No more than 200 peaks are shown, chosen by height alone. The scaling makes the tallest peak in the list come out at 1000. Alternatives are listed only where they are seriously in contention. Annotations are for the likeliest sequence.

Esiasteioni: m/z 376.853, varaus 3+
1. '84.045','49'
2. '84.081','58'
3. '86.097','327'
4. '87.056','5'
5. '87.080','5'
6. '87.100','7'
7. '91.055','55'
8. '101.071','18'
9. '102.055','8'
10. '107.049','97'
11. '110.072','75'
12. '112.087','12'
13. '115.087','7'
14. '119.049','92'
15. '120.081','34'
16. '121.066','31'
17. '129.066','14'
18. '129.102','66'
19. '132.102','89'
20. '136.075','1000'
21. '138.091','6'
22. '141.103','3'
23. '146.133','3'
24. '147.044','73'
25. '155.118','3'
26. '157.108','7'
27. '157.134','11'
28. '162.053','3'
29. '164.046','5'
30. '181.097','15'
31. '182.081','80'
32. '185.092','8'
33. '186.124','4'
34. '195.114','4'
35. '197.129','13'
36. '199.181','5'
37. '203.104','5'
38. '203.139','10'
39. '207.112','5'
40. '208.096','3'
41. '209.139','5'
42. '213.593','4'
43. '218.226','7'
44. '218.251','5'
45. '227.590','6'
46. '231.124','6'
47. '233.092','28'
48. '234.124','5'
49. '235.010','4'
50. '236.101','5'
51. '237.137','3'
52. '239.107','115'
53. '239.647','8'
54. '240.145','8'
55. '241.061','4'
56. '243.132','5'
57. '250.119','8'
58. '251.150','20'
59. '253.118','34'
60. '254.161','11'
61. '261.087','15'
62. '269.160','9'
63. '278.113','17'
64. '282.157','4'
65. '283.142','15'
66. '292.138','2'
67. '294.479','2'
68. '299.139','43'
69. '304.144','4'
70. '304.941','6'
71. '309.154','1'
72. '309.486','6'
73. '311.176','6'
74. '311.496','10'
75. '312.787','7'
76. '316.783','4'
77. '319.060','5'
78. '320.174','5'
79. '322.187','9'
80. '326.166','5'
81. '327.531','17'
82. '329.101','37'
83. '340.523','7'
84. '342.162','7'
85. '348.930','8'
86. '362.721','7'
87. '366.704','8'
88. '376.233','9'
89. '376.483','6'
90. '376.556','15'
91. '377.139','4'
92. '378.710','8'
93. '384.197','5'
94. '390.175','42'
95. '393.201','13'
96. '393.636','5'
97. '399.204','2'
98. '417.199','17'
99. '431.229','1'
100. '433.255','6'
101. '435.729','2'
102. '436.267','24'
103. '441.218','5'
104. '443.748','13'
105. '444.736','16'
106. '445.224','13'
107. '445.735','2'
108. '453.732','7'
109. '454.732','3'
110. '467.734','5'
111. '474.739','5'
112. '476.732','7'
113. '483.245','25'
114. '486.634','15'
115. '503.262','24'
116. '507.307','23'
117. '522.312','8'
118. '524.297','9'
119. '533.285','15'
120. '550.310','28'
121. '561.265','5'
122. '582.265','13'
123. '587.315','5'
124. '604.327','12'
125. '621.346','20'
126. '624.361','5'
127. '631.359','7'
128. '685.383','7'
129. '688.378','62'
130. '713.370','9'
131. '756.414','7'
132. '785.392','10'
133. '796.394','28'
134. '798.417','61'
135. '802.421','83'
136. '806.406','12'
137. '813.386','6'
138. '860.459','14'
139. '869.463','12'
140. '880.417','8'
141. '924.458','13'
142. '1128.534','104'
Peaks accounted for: 84.081 is K-NH3 immonium | 86.097 is L/I immonium | 87.056 is N immonium | 87.100 is L/I immonium isotope | 110.072 is H immonium | 136.075 is Y immonium | 182.081 is y1 | 186.124 is int GK | 250.119 is int YN-CO | 251.150 is int IH | 253.118 is y2 | 278.113 is int YN | 299.139 is a2 | 322.187 is int IHA | 390.175 is y3 | 393.201 is y7-NH3++ | 436.267 is int GKIH | 483.245 is y8++ | 503.262 is y4 | 631.359 is y5 | 688.378 is y6 | 785.392 is y7-NH3 | 802.421 is y7
Leading candidate: YYNGKIHAY
Chance of being right: 99%
Mods: none
Monoisotopic mass: 1127.5400 Da
Bond coverage: 8 of 8
Source protein: U5 small nuclear ribonucleoprotein 200 kDa helicase (SNRNP200, O75643)
Species: Homo sapiens
Neutral mass: 1127.537 Da

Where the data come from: Sample origin: Homo sapiens. Sample details: extract: MHC class I immunoprecipitated peptides. Peptides analyzed as is, no protease digest. Instrument for these spectra: orbitrap.